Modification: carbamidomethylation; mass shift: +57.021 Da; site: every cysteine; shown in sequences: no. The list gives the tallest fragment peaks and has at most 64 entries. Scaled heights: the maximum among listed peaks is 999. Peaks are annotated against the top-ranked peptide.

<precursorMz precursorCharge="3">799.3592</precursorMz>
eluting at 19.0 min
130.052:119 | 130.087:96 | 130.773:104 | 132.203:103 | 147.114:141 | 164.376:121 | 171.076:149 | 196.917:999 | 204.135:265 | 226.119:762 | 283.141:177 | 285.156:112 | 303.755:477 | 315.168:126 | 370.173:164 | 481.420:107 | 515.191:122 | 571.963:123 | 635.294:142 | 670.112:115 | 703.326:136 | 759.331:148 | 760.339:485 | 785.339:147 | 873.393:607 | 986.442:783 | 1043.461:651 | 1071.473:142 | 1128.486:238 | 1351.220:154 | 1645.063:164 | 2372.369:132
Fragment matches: {"y1 +K": 147.114, "y2 +G": 204.135, "y7": 703.326, "y8 +G": 760.339, "y9 +P(+15.99)": 873.393, "y10 +P(+15.99)": 986.442, "y11 +G": 1043.461, "b8": 759.331, "b12": 1071.473, "b13 +G": 1128.486, "y1-NH3": 130.087, "y3-H2O": 315.168, "int(P(+15.99)G)": 171.076, "int(PQ)": 226.119, "int(GPQ)": 283.141, "int(P(+15.99)GAAG)": 370.173}
Peptide: GESGNKGEP(+15.99)GAAGPQGP(+15.99)P(+15.99)GPSGEEGK
Confidence: speculative

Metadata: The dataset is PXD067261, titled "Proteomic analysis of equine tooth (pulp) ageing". The sample was taken from Equus caballus. Experimental condition: material: dental pulp of cheek tooth; extract: guanidine hydrochloride extract. Digestion enzyme: trypsin. The mass spectrometer was Q Exactive HF.